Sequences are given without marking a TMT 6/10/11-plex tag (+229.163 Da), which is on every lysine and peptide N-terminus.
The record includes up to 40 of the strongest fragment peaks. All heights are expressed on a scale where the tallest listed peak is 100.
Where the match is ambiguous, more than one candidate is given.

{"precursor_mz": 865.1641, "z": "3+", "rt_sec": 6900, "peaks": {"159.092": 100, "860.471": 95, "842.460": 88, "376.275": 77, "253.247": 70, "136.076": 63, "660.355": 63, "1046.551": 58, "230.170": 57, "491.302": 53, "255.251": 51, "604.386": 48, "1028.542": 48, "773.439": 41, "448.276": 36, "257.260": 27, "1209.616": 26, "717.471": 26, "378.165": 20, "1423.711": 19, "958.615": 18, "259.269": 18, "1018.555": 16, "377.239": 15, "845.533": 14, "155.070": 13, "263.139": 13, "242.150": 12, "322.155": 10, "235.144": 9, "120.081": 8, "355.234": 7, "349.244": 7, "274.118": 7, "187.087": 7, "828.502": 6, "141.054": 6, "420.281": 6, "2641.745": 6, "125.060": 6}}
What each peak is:
376.275 y1
491.302 y2
604.386 y3
717.471 y4
845.533 y5
958.615 y6
377.239 b1
448.276 b2
660.355 b4
773.439 b5
860.471 b6
1046.551 b7
1209.616 b8
1423.711 b10
828.502 y5-17
842.460 b6-18
1028.542 b7-18
349.244 a1
420.281 a2
1018.555 a7
235.144 internal YV-28
242.150 internal LQ
263.139 internal YV
274.118 internal SW
355.234 internal ILQ
378.165 internal YVD
120.081 imm F
136.076 imm Y
159.092 imm W
230.170 tag ion
Candidate: FAPDLSWYVDVILQLIDK
Reliability: secure
Alternative assignments: n/a
Mods: only the fixed ones
Chemical formula: C119[13C]8H195N23[15N]2O32
Error: +3.7 ppm
Intensity explained: 83%
Source protein: AP-2 complex subunit alpha (KIW84_057146, A0A9D5AM43)
Species: Pisum sativum
Measured neutral mass: 2592.470 Da
Stretches of unproven order: P3-D4, V9-D10, V11-I12

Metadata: Species sampled: Lathyrus oleraceus subsp. oleraceus. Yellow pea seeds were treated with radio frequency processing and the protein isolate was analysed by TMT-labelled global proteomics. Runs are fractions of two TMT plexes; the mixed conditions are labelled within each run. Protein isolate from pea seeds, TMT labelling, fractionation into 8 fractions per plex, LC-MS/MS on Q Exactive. Sample details: material: seed protein isolate. Cleavage enzyme: trypsin. MS used: Q Exactive.